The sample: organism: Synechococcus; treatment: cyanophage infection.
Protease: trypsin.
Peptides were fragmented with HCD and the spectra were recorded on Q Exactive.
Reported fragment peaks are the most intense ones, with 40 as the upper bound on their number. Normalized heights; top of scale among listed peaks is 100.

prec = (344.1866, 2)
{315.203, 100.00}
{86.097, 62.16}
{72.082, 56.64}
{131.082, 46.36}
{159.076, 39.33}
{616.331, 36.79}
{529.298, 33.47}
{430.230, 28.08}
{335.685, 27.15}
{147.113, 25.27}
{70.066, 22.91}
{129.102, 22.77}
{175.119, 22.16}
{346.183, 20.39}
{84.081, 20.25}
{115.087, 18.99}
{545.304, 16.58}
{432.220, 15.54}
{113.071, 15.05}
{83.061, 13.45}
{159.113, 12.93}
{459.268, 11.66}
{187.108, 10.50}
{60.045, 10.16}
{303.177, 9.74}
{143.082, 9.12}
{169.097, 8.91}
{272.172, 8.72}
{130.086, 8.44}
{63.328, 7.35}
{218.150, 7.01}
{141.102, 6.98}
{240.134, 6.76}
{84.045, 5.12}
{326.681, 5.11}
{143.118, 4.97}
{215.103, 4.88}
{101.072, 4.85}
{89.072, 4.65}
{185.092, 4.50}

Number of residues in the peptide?
It contains 7 residues.

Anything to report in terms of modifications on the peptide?
No, nothing to report.

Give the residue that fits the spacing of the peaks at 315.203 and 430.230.
The observed gap, 115.027, agrees with the residue mass of aspartate (D), 115.027.

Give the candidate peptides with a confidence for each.
1) ASVDPAK (firm, 99%)

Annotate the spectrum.
  147.11 y1+
  218.15 y2+
  315.20 y3+
  430.23 y4+
  529.30 y5+
  616.33 y6+
  159.08 b2+
  129.10 y1-H2O+
  130.09 y1-NH3+
  240.13 b3-H2O+
  131.08 a2+
  141.10 internal PA-CO
  159.11 internal SV-CO
  169.10 internal PA
  187.11 internal SV
  215.10 internal VD
  60.05 Imm-S
  70.07 Imm-P
  72.08 Imm-V
  84.08 Imm-K-NH3

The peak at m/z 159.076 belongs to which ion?
The signal at m/z 159.076 corresponds to b2+, namely the first 2 residues (AS), charge 1+.

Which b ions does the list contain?
b2.